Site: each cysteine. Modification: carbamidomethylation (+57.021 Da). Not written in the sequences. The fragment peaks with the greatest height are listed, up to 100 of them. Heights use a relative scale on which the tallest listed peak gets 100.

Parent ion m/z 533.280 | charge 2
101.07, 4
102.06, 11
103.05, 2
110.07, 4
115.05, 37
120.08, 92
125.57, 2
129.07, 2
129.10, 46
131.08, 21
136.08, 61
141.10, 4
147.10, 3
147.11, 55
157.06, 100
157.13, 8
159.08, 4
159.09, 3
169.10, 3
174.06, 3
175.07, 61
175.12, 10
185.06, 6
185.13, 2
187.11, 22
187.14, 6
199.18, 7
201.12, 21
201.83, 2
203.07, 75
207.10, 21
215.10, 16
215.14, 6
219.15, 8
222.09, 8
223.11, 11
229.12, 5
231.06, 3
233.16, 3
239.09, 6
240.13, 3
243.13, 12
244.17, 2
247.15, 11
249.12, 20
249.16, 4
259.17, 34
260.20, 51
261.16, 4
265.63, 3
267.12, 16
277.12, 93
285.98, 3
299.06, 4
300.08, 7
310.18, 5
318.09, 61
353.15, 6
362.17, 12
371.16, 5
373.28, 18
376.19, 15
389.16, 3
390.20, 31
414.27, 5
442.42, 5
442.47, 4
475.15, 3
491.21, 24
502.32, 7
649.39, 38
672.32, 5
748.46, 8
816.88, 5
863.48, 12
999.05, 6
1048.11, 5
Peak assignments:
120.08,imm. F
203.07,b2
175.07,a2
318.09,b3
147.11,y1
260.20,y2
129.10,y1-18
649.39,y5
390.20,int FEL
491.21,int DVFE
373.28,y3
376.19,int VFE
362.17,int DVF
863.48,y7
102.06,imm. E
748.46,y6
502.32,y4
300.08,b3-18
185.06,b2-18
Candidates, best first: {"SDDVFELLK": "secure"}
Formula: C48H76N10O17
Share of listed intensity explained: 48%
Bonds covered: 7 of 8
Protein: Alcohol dehydrogenase iron-type/glycerol dehydrogenase GldA domain-containing protein (HMPREF9195_00944, A0AA87NMD1)
Location: 371-379

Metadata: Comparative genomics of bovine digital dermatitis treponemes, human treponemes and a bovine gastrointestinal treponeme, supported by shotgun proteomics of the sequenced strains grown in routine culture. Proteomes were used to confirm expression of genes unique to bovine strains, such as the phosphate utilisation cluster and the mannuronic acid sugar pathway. Conditions of this sample: organism: Treponema sp. T19; material: cell pellet. Proteins were digested with trypsin. Spectra were acquired on Q Exactive.